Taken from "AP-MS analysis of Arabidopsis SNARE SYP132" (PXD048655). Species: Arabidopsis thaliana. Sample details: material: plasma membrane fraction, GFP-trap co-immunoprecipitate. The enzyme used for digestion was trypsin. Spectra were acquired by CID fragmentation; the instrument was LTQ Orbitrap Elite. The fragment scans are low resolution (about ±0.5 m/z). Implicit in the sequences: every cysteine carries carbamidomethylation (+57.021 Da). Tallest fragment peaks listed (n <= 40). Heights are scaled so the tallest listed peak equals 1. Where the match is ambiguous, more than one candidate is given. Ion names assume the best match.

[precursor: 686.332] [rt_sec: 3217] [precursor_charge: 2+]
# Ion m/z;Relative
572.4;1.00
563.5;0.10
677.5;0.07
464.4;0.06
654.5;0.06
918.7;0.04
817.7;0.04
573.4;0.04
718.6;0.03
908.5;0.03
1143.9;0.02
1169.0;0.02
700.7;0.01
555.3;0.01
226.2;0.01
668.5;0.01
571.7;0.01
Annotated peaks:
y9++ 572.4
y9-H2O++ 563.5
prec-H2O++ 677.5
y4 464.4
y5 654.5
y7 918.7
y6 817.7
b6 718.6
b7 908.5
y9 1143.9
b6-H2O 700.7
Best candidate: DLPQTYW[Trp->Kynurenin]PYGK (0.90)
Modified residues: oxidation to kynurenine on W7
Matched intensity: 94%
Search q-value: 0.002
Order not shown by the fragments: D1-L2, P3-Q4, P8-K11